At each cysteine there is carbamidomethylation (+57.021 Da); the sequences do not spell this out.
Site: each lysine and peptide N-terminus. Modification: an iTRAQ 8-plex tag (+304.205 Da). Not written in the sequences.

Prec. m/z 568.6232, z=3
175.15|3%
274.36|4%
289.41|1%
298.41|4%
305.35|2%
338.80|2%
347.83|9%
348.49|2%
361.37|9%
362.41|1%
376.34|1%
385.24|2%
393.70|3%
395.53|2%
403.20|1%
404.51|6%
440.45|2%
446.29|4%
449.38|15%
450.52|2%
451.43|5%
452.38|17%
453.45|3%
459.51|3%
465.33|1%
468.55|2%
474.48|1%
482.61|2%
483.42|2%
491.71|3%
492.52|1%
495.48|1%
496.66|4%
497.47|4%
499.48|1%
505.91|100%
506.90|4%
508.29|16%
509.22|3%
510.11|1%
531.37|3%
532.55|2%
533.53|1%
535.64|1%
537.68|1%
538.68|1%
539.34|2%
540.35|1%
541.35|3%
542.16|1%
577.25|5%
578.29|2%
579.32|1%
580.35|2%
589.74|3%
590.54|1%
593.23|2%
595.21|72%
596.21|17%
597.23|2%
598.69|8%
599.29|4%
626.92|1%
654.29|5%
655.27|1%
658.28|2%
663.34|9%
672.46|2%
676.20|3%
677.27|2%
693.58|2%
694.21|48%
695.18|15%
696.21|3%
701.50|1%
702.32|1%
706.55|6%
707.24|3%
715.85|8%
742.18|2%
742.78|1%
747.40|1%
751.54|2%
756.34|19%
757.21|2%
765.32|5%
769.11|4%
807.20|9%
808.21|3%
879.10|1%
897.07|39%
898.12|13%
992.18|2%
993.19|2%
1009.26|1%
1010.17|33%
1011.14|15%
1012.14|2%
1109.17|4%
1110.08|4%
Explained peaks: 175.15 = y(1), 361.37 = y(3), 508.29 = y(4), 595.21 = y(5), 694.21 = y(6), 347.83 = y(6)++, 807.20 = y(7), 452.38 = b(1), 539.34 = b(2), 654.29 = b(3), 897.07 = b(5), 449.38 = b(5)++, 1010.17 = b(6), 505.91 = b(6)++, 598.69 = b(8)++, 715.85 = b(10)++, 765.32 = b(11)++, 577.25 = y(5)-H2O, 663.34 = b(9)-H2O++, 756.34 = b(11)-H2O++, 362.41 = y(3) M+1, 453.45 = b(1) M+1, 509.22 = y(4) M+1, 578.29 = y(5)-H2O M+1, 596.21 = y(5) M+1, 655.27 = b(3) M+1, 695.18 = y(6) M+1, 808.21 = y(7) M+1, 898.12 = b(5) M+1, 1011.14 = b(6) M+1
Call: FSDDQLVSM(+15.99)SVR (99%)
PTMs: oxidation on M9
Molecular formula: C65[13C]7H118N19[15N]O25S
Theoretical neutral mass: 1702.8503 Da
Matched intensity: 75%
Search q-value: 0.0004
Precursor neutral mass: 1702.848 Da

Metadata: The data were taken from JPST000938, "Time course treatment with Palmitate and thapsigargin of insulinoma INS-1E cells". Sample: Rattus rattus. The sample: material: INS-1E insulinoma cells; strain: INS-1E. The enzyme used for digestion was trypsin. Peptides were fragmented with CID and the spectra were recorded on LTQ Orbitrap Velos. Fragment masses are of low resolution, good to about 0.5 m/z.